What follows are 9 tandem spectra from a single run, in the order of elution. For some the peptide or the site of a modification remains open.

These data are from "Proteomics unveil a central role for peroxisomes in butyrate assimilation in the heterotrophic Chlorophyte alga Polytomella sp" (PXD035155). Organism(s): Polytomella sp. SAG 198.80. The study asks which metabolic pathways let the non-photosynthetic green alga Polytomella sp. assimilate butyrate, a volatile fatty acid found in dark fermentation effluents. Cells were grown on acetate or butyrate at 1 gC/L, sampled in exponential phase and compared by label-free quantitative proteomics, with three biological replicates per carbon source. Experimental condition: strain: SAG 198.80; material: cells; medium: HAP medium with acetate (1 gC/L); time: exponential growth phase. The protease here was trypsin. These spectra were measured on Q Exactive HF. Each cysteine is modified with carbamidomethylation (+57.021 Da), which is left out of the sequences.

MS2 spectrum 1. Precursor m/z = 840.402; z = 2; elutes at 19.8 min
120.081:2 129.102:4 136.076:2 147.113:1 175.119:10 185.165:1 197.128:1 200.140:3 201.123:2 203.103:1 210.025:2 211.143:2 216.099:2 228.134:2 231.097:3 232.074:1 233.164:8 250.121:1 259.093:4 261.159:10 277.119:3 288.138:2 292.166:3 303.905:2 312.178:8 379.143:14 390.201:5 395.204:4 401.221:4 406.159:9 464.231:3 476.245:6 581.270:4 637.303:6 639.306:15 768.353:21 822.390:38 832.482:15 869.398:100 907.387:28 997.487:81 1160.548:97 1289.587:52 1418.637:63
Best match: IFEEYKTEYSVDR via the M+1 peak - 99%
Peaks accounted for: y1 175.119, y4 476.245, y5 639.306, y6 768.353, y7 869.398, y8 997.487, y9 1160.548, y10 1289.587, y11 1418.637, b2 261.159, b3 390.201, a2 233.164, int(TE-CO) 203.103, int(TE) 231.097, int(EE) 259.093, int(FE) 277.119, int(YK) 292.166, int(FEE) 406.159, imm F 120.081, imm Y 136.076

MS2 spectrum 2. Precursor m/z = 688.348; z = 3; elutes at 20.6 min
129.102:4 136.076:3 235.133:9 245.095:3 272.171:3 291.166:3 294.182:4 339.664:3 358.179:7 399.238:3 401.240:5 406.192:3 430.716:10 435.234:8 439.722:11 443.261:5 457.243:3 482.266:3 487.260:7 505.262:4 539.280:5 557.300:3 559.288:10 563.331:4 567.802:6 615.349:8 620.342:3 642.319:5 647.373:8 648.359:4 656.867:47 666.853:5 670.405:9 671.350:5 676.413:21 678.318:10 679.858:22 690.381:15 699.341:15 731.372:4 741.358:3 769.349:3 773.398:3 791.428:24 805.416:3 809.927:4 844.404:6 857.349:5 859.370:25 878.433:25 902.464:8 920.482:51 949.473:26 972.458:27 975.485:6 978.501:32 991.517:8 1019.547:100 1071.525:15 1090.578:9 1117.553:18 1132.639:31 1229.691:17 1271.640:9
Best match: SNRPRTATSAAASLPYDQR via the M+1 peak - 50% or something unlisted - 50%
Peaks accounted for: y5 678.318, y5++ 339.664, y7 878.433, y7++ 439.722, y8 949.473, b3 358.179, b13 1271.640, y6-H2O 773.398, y7-H2O++ 430.716, imm Y 136.076

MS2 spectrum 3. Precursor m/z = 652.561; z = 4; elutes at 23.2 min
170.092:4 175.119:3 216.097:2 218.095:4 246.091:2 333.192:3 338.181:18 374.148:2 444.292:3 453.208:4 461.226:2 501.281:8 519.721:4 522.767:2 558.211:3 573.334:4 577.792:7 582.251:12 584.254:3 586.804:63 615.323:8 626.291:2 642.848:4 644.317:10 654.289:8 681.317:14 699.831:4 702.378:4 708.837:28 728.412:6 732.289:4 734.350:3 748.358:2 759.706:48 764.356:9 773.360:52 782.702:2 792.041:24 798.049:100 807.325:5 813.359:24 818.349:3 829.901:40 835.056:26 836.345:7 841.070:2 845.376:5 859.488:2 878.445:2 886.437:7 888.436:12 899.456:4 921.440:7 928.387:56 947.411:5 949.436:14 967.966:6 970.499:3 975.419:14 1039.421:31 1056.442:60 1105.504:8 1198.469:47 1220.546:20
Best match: SQN[Deamidated]GREYLLEEDQRGEEEVVAR - 95%
Peaks accounted for: y1 175.119, y4 444.292, y5 573.334, y6 702.378, y8 888.436, y10++ 586.804, y11++ 644.317, y12++ 708.837, y13++ 773.360, y14++ 829.901, y15++ 886.437, y16++ 967.966, y19+++ 759.706, y20+++ 798.049, b2 216.097, b7 836.345, b8 949.436, y10-H2O++ 577.792, y12-H2O++ 699.831, y13-H2O++ 764.356, a8 921.440

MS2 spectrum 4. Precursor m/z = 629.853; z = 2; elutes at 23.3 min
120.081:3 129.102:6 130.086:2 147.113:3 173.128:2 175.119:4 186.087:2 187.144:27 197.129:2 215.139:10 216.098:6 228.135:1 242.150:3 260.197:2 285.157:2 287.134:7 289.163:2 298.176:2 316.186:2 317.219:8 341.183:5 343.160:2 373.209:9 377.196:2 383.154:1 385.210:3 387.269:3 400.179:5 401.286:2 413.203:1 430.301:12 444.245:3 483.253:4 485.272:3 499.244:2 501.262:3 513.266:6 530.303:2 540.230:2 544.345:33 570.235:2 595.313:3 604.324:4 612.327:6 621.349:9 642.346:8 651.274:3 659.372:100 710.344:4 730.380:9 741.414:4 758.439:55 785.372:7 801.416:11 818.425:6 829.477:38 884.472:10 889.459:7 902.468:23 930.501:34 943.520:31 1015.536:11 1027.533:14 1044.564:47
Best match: TLTNAVN[Deamidated]NLGLK - 90% or TLTNAVNN[Deamidated]LGLK - 5%
Too few site-determining ions to place the modification firmly.
Peaks accounted for (best match): y1 147.113, y2 260.197, y3 317.219, y4 430.301, y5 544.345, y6 659.372, y7 758.439, y8 829.477, y9 943.520, y10 1044.564, b2 215.139, b3 316.186, b5 501.262, y1-H2O 129.102, y1-NH3 130.086, y6-NH3 642.346, y7-NH3 741.414, y10-NH3 1027.533, b2-H2O 197.129, b3-H2O 298.176, b4-NH3 413.203, b5-H2O 483.253, a2 187.144, int(NA) 186.087, int(TN) 216.098, int(NL) 228.135, int(NAV) 285.157, int(TNA) 287.134, int(N[Deamidated]NL) 343.160, int(NAVN[Deamidated]) 400.179

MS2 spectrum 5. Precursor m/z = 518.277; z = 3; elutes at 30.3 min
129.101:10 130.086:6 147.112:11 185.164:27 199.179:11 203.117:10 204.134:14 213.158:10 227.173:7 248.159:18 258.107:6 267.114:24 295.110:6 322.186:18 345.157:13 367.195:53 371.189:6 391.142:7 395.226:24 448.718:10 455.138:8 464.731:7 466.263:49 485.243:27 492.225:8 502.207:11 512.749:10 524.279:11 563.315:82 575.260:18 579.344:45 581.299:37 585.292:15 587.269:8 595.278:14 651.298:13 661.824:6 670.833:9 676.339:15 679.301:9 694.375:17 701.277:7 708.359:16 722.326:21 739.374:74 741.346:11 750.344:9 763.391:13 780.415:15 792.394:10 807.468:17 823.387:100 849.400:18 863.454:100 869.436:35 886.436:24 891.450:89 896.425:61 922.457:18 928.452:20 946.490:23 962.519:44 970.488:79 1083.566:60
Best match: not identified

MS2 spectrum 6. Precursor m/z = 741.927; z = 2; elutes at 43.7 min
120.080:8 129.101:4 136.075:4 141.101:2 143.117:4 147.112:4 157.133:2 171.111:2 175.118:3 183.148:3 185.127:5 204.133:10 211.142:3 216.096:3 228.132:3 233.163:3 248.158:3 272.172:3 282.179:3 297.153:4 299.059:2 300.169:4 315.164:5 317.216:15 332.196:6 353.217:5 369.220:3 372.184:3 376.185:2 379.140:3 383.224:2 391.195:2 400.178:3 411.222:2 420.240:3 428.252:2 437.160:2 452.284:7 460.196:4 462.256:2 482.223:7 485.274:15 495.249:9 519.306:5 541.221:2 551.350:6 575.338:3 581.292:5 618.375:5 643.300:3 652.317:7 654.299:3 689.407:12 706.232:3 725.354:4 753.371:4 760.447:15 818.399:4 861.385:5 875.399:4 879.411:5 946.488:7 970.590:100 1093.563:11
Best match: GIGN[Deamidated]GLPLAAVVTTAK - 90%
Peaks accounted for: y1 147.112, y4 420.240, y5 519.306, y6 618.375, y7 689.407, y8 760.447, y10 970.590, b2 171.111, b3 228.132, b5 400.178, y1-H2O 129.101, b6-H2O 495.249, a2 143.117, a5 372.184, int(LA-CO) 157.133, int(LP-CO) 183.148, int(LA) 185.127, int(LP) 211.142, int(PLA) 282.179, int(PLAA) 353.217, int(PLAAV) 452.284, int(PLAAVV) 551.350

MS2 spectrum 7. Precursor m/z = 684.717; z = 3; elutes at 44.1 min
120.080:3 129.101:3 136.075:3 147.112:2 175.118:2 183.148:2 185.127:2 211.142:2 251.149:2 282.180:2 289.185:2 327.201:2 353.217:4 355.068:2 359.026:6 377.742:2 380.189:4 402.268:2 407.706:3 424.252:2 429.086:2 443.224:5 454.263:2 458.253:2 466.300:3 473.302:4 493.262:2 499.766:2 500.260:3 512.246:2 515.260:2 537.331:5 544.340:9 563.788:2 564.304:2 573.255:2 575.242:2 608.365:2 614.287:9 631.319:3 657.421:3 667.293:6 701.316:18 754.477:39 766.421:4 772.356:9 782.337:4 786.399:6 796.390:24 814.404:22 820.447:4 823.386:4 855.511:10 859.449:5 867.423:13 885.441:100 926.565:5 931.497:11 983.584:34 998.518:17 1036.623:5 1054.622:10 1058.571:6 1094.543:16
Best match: unidentified

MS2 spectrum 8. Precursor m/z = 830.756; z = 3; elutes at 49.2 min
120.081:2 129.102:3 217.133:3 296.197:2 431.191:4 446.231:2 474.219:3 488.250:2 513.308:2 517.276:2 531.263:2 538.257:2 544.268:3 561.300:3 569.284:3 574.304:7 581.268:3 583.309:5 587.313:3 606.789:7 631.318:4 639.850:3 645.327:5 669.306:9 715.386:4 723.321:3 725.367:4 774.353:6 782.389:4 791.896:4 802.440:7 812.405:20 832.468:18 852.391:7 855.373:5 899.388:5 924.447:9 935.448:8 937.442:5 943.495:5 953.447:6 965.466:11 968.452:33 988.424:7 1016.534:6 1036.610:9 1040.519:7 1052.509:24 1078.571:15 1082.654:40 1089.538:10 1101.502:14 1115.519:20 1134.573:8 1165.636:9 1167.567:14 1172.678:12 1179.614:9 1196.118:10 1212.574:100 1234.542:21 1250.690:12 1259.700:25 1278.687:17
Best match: VTLSTEGVDKIIPFGEITEYEK with a sodium ion in place of a proton (+21.982 Da) (unlocalised) - 40% or something unlisted - 60%
Peaks accounted for: y5 669.306, y6 782.389, y8 968.452, y9 1115.519, y10 1212.574, y10++ 606.789, b6 631.318, b10 1052.509, b11++ 583.309, b12 1278.687, b12++ 639.850, y1-H2O 129.102, b3-H2O 296.197, b11-H2O++ 574.304, a12 1250.690, int(PFGE) 431.191, imm F 120.081

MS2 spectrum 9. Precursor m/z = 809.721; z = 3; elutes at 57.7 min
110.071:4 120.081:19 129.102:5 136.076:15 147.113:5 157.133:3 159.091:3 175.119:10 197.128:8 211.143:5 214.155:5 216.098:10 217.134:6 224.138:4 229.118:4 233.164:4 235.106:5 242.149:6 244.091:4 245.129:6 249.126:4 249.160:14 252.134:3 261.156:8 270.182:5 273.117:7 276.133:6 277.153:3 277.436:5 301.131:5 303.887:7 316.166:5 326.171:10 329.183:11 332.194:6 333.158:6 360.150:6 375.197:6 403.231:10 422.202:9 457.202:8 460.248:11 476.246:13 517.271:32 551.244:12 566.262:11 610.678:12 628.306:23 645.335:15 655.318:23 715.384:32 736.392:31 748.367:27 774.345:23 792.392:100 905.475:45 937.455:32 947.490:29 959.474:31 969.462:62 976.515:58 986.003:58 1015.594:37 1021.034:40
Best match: ENPVEMYQGSPFAALFQGGAAGGK via the M+1 peak - 85% or something unlisted - 15%
Peaks accounted for: y1 147.113, y3 261.156, y4 332.194, y5 403.231, y6 460.248, y7 517.271, y8 645.335, y9 792.392, y10 905.475, y11 976.515, b2 244.091, y1-H2O 129.102, y8-NH3 628.306, b4-H2O 422.202, b5-H2O 551.244, a2 216.098, int(QGS) 273.117, int(PFA) 316.166, int(PVE) 326.171, imm F 120.081, imm Y 136.076